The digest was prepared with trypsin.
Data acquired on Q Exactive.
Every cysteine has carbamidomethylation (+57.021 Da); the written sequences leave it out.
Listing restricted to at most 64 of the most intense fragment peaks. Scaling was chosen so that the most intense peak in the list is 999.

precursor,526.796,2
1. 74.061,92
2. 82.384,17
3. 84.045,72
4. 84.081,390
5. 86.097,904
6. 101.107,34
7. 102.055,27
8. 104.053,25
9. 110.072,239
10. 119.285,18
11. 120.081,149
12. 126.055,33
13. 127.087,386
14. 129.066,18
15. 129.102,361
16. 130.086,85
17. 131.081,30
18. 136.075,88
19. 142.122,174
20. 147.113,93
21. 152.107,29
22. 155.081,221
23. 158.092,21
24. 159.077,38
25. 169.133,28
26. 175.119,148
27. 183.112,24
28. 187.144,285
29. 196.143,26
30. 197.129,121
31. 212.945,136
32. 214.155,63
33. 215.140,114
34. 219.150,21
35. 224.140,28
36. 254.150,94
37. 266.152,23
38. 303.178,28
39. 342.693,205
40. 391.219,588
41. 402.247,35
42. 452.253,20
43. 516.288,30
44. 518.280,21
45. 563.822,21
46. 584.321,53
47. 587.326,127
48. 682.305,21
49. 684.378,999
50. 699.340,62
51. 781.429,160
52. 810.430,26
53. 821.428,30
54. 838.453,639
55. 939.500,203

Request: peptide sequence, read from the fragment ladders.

The precursor is at m/z 526.796, its charge is 2+, and its neutral mass is 1051.577 Da.

y ladder from the C-terminus, baseline water + proton = 19.018:
y1 175.119: +156.101 = R
y2 303.178: +128.059 = Q
y3 402.247: +99.069 = V
y4 516.288: +114.041 = N
y5 587.326: +71.038 = A
y6 684.378: +97.052 = P
y7 781.429: +97.051 = P
y8 838.453: +57.024 = G
y9 939.500: +101.047 = T
Last y ion to MH+: 113.08 = L/I

ITGPPANVQR, calculated mass 1051.577 Da, is the peptide that was matched. Telling L from I takes more than these masses.

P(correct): 99%
Fragment assignments: 175.119 = y1, 303.178 = y2, 402.247 = y3, 516.288 = y4, 587.326 = y5, 684.378 = y6, 342.693 = y6(2+), 781.429 = y7, 391.219 = y7(2+), 838.453 = y8, 939.500 = y9, 215.140 = b2, 158.092 = y1-17, 821.428 = y8-17, 197.129 = b2-18, 254.150 = b3-18, 187.144 = a2, 518.280 = p-17(2+), 127.087 = internal-GP-28, 131.081 = internal-TG-28, 155.081 = internal-GP, 159.077 = internal-TG, 74.061 = T immonium, 84.045 = Q-17 immonium, 86.097 = L/I immonium